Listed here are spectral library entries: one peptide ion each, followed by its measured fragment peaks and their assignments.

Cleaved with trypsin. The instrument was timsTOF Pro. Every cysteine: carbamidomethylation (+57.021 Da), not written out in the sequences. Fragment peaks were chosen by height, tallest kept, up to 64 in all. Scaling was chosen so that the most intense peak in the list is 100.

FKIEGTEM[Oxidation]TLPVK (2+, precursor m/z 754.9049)
```text
[270.177, 2]
[276.169, 6] b2
[343.233, 7] y3
[389.253, 7] b3
[399.220, 2]
[405.213, 1]
[456.314, 2] y4
[461.151, 1]
[518.295, 5] b4
[523.196, 1]
[524.212, 1]
[527.752, 1]
[548.320, 1]
[557.361, 2] y5
[595.276, 1]
[595.803, 2]
[596.305, 6]
[608.727, 2]
[626.350, 1]
[648.787, 1]
[664.762, 2]
[672.859, 1]
[673.366, 1]
[681.368, 5] y12^2+
[725.340, 2]
[733.328, 1]
[733.396, 1]
[736.783, 1]
[745.375, 2]
[745.790, 2]
[747.304, 1]
[751.332, 5]
[777.320, 1]
[804.403, 3]
[833.442, 1] y7
[850.419, 2]
[927.512, 2] y9-CH4SO
[951.457, 2]
[974.457, 2]
[991.512, 8] y9
[994.488, 7]
[999.500, 2]
[1056.550, 4] y10-CH4SO
[1120.552, 16] y10
[1148.561, 1] b10-H2O
[1166.566, 8] b10
[1169.637, 9] y11-CH4SO
[1233.636, 9] y11
[1346.676, 3]
[1353.531, 2]
[1359.481, 2]
[1374.579, 2]
[1420.525, 5]
[1444.801, 18]
[1446.537, 4]
[1461.564, 2]
[1463.559, 4]
[1465.540, 3]
[1466.591, 2]
[1490.790, 9]
[1507.566, 4]
[1507.628, 3]
[1508.799, 100] precursor
[1874.851, 1]
```
Certainty: almost certain, 99%

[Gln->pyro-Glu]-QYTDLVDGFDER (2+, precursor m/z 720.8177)
```text
[275.102, 2] b2
[284.158, 1]
[304.161, 9] y2
[348.151, 2] a3
[358.138, 6] b3-H2O
[376.149, 4] b3
[377.179, 1]
[383.230, 1]
[410.189, 1]
[419.187, 6] y3
[427.158, 8]
[436.179, 1]
[445.172, 3]
[445.247, 2]
[473.165, 22] b4-H2O
[490.261, 1]
[491.176, 45] b4
[507.304, 1]
[532.298, 2]
[558.250, 3]
[559.241, 2]
[566.255, 6] y4
[576.264, 7] a5
[578.280, 2]
[604.259, 21] b5
[605.245, 2]
[619.642, 1]
[623.276, 38] y5
[643.389, 2]
[657.322, 3]
[662.322, 1]
[703.329, 5] b6
[703.855, 1]
[736.434, 3]
[738.304, 100] y6
[738.374, 3]
[761.386, 1]
[775.384, 1]
[813.391, 2]
[819.357, 2] y7-H2O
[823.462, 10]
[837.371, 58] y7
[837.399, 1]
[837.476, 1]
[843.468, 4]
[848.353, 2]
[854.417, 4]
[870.414, 2]
[887.420, 1]
[933.498, 2]
[950.457, 10] y8
[951.524, 6]
[967.503, 1]
[969.577, 2]
[983.526, 1]
[1064.609, 1]
[1065.479, 5] y9
[1067.489, 2]
[1097.609, 1]
[1114.526, 1]
[1211.669, 2]
[1422.770, 12]
[1439.703, 3]
[1635.796, 2]
```
Certainty: almost certain, 99%

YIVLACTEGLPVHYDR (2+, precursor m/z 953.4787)
```text
[277.154, 2] b2
[376.221, 4] b3
[447.261, 1]
[490.306, 2]
[560.343, 2] b5
[590.268, 4] y4
[720.375, 2] b6
[786.389, 12] y6
[899.472, 3] y7
[944.455, 1]
[944.982, 2]
[951.465, 1]
[956.488, 3] y8
[1007.485, 1] b9
[1085.533, 2] y9
[1120.559, 2] b10
[1186.587, 3] y10
[1346.617, 2] y11
[1417.648, 6] y12
[1417.660, 1]
[1530.736, 9] y13
[1629.795, 7] y14
[1905.946, 100] precursor
[1908.885, 2]
```
Certainty: almost certain, 99%

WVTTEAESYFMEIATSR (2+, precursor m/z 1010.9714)
```text
[258.159, 4] a2
[261.159, 1]
[286.152, 5] b2
[286.159, 4]
[363.202, 1] y3
[434.236, 10] y4
[466.228, 1]
[470.249, 1]
[532.224, 2]
[547.318, 5] y5
[581.271, 1]
[589.293, 1] a5
[599.281, 5] b5-H2O
[603.293, 1]
[608.275, 1]
[617.289, 13] b5
[645.287, 1]
[655.688, 1]
[658.349, 1] y6-H2O
[670.316, 1] b6-H2O
[671.302, 1]
[676.361, 5] y6
[688.335, 4] b6
[702.308, 1]
[714.340, 2]
[718.311, 1]
[767.341, 1] y13^2+
[789.385, 1] y7-H2O
[799.344, 2]
[807.403, 5] y7
[817.371, 3] b7
[818.377, 4]
[859.387, 1] y15-H2O^2+
[864.383, 1]
[867.382, 1]
[886.396, 2] b8-H2O
[904.409, 4] b8
[953.929, 1]
[954.469, 10] y8
[992.954, 1]
[1002.426, 1]
[1067.467, 2] b9
[1070.102, 1]
[1117.531, 6] y9
[1204.563, 9] y10
[1270.193, 1]
[1333.608, 6] y11
[1334.258, 1]
[1405.638, 4]
[1735.785, 8] y15
[1966.892, 2]
[2002.920, 15]
[2020.925, 100] precursor
[3035.401, 10]
```
Certainty: almost certain, 99%

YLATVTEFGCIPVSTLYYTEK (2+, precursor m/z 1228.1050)
```text
[277.152, 1] b2
[348.188, 1] b3
[359.263, 1]
[375.163, 1]
[404.212, 1]
[431.210, 1]
[504.207, 1]
[518.211, 1]
[529.316, 1]
[530.300, 2] b5-H2O
[548.308, 2] b5
[554.254, 1]
[616.299, 1]
[631.337, 2] b6-H2O
[643.310, 1]
[659.357, 2]
[686.359, 2]
[686.786, 1]
[687.260, 1]
[703.330, 2] y5
[730.267, 1]
[733.376, 1]
[760.390, 7] b7-H2O
[761.410, 1]
[778.388, 3] b7
[792.288, 1]
[808.398, 3]
[813.370, 2]
[816.400, 1] y6
[850.844, 2]
[867.946, 1]
[898.474, 1]
[908.450, 2]
[917.447, 1] y7
[923.970, 1]
[925.466, 1] b8
[961.456, 1]
[1004.495, 2] y8
[1010.437, 1]
[1098.521, 1]
[1179.594, 1]
[1198.101, 1]
[1198.242, 1]
[1199.188, 1]
[1201.615, 6]
[1206.012, 1]
[1207.545, 1]
[1211.570, 1]
[1212.439, 1]
[1219.578, 7] precursor-NH3^2+
[1219.618, 4]
[1219.964, 1]
[1220.557, 2]
[1229.989, 1]
[1230.139, 2]
[1255.609, 3] b11
[1320.680, 3]
[1362.722, 1]
[1530.744, 2] y13
[2178.061, 5]
[2439.033, 5]
[2440.198, 5]
[2455.199, 100] precursor
[2456.083, 26]
```
Certainty: almost certain, 99%